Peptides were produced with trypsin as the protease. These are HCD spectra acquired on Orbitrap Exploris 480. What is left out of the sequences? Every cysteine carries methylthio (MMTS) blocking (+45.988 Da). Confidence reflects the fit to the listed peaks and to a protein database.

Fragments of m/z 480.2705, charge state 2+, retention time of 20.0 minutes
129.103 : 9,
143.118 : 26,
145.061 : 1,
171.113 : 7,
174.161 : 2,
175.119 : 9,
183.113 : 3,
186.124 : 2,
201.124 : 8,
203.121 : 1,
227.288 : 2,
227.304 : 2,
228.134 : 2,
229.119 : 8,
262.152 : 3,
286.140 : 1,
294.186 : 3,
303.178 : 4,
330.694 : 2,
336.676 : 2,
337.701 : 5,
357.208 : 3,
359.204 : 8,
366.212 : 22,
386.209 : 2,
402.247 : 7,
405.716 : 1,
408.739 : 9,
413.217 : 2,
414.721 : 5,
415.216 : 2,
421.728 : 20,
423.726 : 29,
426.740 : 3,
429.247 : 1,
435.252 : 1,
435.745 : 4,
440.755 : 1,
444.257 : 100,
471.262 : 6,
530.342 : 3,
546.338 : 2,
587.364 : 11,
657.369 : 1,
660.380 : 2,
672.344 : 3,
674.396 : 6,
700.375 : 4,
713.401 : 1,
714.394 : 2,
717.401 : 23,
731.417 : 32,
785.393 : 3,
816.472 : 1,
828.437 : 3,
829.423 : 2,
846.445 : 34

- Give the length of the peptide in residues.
  Residue count: 9.

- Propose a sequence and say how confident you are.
  IDGSGKVQR (strong)

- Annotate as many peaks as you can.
  int(GS) (145.061); y1 (175.119); int(GK) (186.124); a2 (201.124); int(VQ) (228.134); b2 (229.119); b3 (286.140); y5²⁺ (294.186); y2 (303.178); y6²⁺ (337.701); y7-H2O²⁺ (357.208); y7²⁺ (366.212); y3 (402.247); y8-H2O²⁺ (414.721); y8-NH3²⁺ (415.216); y8²⁺ (423.726); parent-H2O²⁺ (471.262); y4 (530.342); y5 (587.364); y6 (674.396); y7-H2O (713.401); y7-NH3 (714.394); y7 (731.417); y8-H2O (828.437); y8-NH3 (829.423); y8 (846.445)

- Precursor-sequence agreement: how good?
  The calculated value is m/z 480.2671, and the resulting error is +7.1 ppm.